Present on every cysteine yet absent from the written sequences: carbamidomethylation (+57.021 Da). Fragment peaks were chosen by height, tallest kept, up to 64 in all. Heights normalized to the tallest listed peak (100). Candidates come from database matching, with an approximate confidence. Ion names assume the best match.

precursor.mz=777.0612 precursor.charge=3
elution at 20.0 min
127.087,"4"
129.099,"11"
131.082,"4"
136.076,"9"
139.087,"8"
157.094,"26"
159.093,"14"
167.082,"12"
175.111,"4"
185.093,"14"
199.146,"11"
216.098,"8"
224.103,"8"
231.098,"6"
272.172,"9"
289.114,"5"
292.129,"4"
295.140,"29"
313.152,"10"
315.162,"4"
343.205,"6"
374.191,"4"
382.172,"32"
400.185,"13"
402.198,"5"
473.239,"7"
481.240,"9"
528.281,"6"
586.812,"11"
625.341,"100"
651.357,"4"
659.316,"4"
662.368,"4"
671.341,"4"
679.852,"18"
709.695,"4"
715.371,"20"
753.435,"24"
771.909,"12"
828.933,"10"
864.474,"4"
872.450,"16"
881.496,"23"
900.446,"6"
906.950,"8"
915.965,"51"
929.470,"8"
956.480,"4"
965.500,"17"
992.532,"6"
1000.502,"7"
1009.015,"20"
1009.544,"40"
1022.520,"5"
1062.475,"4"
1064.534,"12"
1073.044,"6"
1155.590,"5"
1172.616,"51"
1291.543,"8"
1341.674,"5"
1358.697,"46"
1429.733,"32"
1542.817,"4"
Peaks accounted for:
  136.076 Imm-Y
  159.093 Imm-W
  167.082 b2-H2O
  185.093 b2
  216.098 SQ internal
  272.172 y2
  289.114 SSN internal
  292.129 YQ internal
  295.140 b3-H2O
  313.152 b3
  343.205 y3
  382.172 b4-H2O
  400.185 b4
  402.198 SQSV internal
  481.240 b5-H2O
  586.812 y10++
  625.341 y6
  671.341 y11-NH3++
  679.852 y11++
  715.371 y12++
  753.435 y7
  771.909 y13++
  828.933 y14++
  864.474 y8-NH3
  872.450 y15++
  881.496 y8
  900.446 b9
  915.965 y16++
  965.500 y17++
  992.532 y9-NH3
  1000.502 y18-NH3++
  1009.015 y18++
  1064.534 y19-NH3++
  1073.044 y19++
  1155.590 y10-NH3
  1172.616 y10
  1341.674 y11-NH3
  1358.697 y11
  1429.733 y12
  1542.817 y13
First choice: (+26.02)-ASQSVSSNLAWYQQKPGQAPR (0.85) / other (0.15)
Calculated monoisotopic mass: 2328.1611 Da; Share of listed intensity explained: 78%; Backbone bonds with an ion: 15 of 20; Residues whose order the peaks leave open: A1-S2, Y12-Q13, P16-Q18, P20-R21

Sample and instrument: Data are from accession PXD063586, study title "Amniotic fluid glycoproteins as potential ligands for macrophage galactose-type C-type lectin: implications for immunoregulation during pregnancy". Species of origin: Homo sapiens. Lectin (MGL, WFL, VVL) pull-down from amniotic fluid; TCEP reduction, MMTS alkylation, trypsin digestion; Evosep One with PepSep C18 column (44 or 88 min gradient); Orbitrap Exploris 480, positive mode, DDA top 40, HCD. Sample details: material: amniotic fluid. Protein digestion was performed with trypsin. MS/MS acquired on Orbitrap Exploris 480.